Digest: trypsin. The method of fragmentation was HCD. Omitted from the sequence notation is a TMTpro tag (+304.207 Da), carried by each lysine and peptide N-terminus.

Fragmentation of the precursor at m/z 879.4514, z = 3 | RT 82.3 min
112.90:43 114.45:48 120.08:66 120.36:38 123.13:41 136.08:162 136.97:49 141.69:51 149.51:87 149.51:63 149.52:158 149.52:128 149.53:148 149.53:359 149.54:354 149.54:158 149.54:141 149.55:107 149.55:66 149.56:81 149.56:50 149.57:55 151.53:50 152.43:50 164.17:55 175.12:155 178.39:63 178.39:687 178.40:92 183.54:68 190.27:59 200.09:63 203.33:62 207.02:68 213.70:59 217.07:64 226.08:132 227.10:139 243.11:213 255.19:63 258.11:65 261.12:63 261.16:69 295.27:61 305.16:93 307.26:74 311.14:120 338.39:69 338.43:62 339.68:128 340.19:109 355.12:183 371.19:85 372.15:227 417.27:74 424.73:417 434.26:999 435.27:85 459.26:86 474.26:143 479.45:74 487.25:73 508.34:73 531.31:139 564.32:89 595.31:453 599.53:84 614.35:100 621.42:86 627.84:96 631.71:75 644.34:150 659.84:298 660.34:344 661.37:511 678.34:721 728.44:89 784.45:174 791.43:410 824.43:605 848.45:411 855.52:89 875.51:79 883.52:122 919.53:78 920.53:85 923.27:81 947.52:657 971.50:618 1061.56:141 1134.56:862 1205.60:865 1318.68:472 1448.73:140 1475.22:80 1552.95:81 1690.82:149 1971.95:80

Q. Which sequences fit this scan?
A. EPM[Oxidation]IGVNQELAYFYPELFR, probability 0.99

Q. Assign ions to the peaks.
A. 175.12 y(1) +R, 435.27 y(3) +LF, 564.32 y(4) +E, 661.37 y(5) +P, 824.43 y(6) +Y, 971.50 y(7) +F, 1134.56 y(8) +Y, 1205.60 y(9) +A, 434.26 b(1) +E, 531.31 b(2) +P, 678.34 b(3) +M[Oxidation], 791.43 b(4) +I, 848.45 b(5) +G, 947.52 b(6) +V, 1061.56 b(7) +N, 305.16 y(2)-NH3, 644.34 y(5)-NH3, 614.35 b(3)-CH4SO, 660.34 b(3)-H2O, 784.45 b(5)-CH4SO, 883.52 b(6)-CH4SO, 919.53 a(6), 1318.68 precursor^2+, 227.10 PE internal, 243.11 NQ internal, 258.11 QE internal, 261.12 YP internal, 261.16 LF internal, 311.14 YF internal, 340.19 PEL internal, 371.19 QEL internal, 372.15 NQE internal, 487.25 PELF internal, 120.08 imm F, 136.08 imm Y, 920.53 a(6) isotope

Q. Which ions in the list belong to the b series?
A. b1, b2, b3, b4, b5, b6 and b7.

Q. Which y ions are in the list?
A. y1, y3, y4, y5, y6, y7, y8 and y9.

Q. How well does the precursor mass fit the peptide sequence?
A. Calculated m/z: 879.4512; error: +0.3 ppm.

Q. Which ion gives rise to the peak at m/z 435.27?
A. That peak, m/z 435.27, is y(3): the last 3 residues (LFR), charge 1+.